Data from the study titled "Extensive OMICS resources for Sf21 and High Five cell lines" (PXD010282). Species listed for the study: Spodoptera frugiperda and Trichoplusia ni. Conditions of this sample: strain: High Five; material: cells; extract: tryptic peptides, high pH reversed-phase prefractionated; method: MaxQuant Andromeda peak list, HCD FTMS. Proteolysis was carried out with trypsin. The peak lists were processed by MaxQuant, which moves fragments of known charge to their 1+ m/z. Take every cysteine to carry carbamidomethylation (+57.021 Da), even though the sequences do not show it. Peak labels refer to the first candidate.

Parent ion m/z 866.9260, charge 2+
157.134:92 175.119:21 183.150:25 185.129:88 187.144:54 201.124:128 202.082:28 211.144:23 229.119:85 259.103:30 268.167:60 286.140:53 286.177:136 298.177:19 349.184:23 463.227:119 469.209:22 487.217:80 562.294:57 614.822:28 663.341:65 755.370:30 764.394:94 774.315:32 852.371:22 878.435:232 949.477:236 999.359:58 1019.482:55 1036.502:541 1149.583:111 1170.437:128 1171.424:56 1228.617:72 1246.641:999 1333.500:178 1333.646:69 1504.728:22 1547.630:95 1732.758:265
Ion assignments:
175.119,y1
183.150,int. PL-CO
201.124,a2
202.082,int. NS
211.144,int. PL
229.119,b2
259.103,int. GNS
286.140,b3
298.177,int. SPL
349.184,y3
463.227,y4
469.209,b5-H2O
487.217,b5
562.294,y5
614.822,y12-H2O++
663.341,y6
764.394,y7
878.435,y8
949.477,y9
1019.482,y10-NH3
1036.502,y10
1149.583,y11
1228.617,y12-H2O
1246.641,y12
1504.728,y15
Peptide call: DLGNSPLSANTTVNSSR (0.99)
Formula: C69H117N23O29
Error: -0.8 ppm
Protein's organism: Trichoplusia ni
Neutral mass: 1731.837 Da
Order taken from the database: D1-L2, N4-S5